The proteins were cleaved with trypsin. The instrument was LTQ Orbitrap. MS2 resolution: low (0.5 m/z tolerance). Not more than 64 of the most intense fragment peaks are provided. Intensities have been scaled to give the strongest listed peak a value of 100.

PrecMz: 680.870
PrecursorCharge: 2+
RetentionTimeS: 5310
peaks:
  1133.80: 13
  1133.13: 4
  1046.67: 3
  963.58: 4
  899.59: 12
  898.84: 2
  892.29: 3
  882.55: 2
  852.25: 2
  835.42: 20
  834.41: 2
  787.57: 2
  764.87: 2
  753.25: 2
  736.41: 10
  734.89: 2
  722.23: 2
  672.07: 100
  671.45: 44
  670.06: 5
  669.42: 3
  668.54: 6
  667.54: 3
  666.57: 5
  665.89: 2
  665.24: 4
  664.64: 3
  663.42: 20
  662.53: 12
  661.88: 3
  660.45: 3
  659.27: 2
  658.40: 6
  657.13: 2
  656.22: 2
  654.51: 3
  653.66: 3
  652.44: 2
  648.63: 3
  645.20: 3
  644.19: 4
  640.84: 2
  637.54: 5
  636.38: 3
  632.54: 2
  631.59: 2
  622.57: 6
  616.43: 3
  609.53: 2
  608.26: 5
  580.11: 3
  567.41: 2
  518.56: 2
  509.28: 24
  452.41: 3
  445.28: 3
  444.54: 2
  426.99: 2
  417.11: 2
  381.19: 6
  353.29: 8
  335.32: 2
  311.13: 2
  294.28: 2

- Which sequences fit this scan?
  {"QVSFYNIGASLR(+6)": "firm, 99%"}

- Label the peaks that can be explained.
  672.07 -> p-H2O(2+), 509.28 -> y5, 835.42 -> b7-NH3, 1133.80 -> y10, 899.59 -> y8, 736.41 -> y7, 381.19 -> y3, 608.26 -> b5-NH3, 445.28 -> b4-NH3, 1046.67 -> y9, 892.29 -> b8-NH3, 452.41 -> y4, 722.23 -> b6-NH3, 567.41 -> y10(2+), 294.28 -> y2

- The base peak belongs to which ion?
  The peak at m/z 672.07 is the ion p-H2O(2+), which here means the whole peptide after loss of water.

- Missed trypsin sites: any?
  No missed cleavages.

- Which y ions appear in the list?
  y2, y3, y4, y5, y7, y8, y9 and y10.